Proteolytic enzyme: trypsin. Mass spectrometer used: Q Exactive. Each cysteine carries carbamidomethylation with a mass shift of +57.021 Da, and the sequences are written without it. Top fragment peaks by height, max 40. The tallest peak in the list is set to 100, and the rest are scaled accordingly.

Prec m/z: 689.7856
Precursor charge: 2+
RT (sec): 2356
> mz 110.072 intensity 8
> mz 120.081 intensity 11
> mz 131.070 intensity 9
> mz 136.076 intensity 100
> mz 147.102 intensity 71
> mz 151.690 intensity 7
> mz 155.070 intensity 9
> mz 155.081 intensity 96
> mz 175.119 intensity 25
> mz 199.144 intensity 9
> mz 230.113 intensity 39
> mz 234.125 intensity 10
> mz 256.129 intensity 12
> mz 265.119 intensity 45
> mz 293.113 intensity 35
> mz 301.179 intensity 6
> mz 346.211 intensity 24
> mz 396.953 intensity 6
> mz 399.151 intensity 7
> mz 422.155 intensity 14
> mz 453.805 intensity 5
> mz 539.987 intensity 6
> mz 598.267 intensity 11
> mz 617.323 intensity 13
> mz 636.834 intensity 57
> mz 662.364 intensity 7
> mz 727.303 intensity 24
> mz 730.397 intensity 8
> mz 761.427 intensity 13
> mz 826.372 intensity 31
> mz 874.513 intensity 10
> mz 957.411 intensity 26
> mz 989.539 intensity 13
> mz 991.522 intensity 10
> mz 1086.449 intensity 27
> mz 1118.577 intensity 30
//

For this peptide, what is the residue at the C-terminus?
R, that is, arginine.

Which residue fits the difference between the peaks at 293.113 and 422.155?
The step is 129.042; glutamate (E) has residue mass 129.043 and matches it.

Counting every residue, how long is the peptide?
10 residues in total.

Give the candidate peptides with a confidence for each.
YEEMVEYMER (prob. 0.99)

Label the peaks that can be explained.
- Y immonium, 136.08
- y1, 175.12
- a2, 265.12
- b2, 293.11
- b3, 422.16
- y4, 598.27
- y5, 727.30
- y6, 826.37
- y7, 957.41
- y8, 1086.45

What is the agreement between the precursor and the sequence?
The error is -1.0 ppm, given a calculated m/z of 689.7863.

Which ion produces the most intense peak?
The annotation at m/z 136.076 is Y immonium, which stands for the immonium ion of tyrosine.

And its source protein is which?
14-3-3-like protein GF14-D (GF14D, Q2R2W2), residues 24 to 33.

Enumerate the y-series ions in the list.
y1, y4, y5, y6, y7 and y8.